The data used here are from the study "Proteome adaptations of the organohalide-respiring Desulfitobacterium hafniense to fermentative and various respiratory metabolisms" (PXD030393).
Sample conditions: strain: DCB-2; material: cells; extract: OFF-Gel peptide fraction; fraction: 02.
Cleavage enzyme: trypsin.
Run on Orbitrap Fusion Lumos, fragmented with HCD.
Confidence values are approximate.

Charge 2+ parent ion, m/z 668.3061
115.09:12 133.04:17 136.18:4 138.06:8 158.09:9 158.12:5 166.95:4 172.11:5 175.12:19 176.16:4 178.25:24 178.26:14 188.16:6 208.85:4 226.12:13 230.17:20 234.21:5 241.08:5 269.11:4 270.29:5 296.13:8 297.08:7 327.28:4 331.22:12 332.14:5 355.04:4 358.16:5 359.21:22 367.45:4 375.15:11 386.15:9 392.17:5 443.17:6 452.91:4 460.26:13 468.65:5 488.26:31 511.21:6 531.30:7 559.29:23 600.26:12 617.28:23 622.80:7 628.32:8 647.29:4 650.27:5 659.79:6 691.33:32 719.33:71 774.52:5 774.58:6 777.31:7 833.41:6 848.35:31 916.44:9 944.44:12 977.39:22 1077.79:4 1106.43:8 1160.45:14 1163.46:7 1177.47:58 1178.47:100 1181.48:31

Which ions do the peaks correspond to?
y1+ +R at 175.12 | y3+ +C(cam)G at 392.17 | y5+ +PQ at 617.28 | y6+ +C(cam) at 777.31 | y7+ +A at 848.35 | y8+ +E at 977.39 | b1+ +(tmt)-E at 359.21 | b2+ +E at 488.26 | b3+ +A at 559.29 | b4+ +C(cam) at 719.33 | b6+ +PQ at 944.44 | y1-NH3+ at 158.09 | y3-NH3+ at 375.15 | y5-NH3+ at 600.26 | a1+ at 331.22 | a2+ at 460.26 | a3+ at 531.30 | a4+ at 691.33 | a6+ at 916.44 | parent-NH3++ at 659.79 | C(cam)PQ internal at 386.15 | PQC(cam)G internal at 443.17 | Imm-C(cam) at 133.04 | whole tag at 230.17

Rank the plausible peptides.
(tmt)-EEAC(cam)PQC(cam)GR, probability 99%

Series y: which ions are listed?
y1, y3, y5, y6, y7 and y8.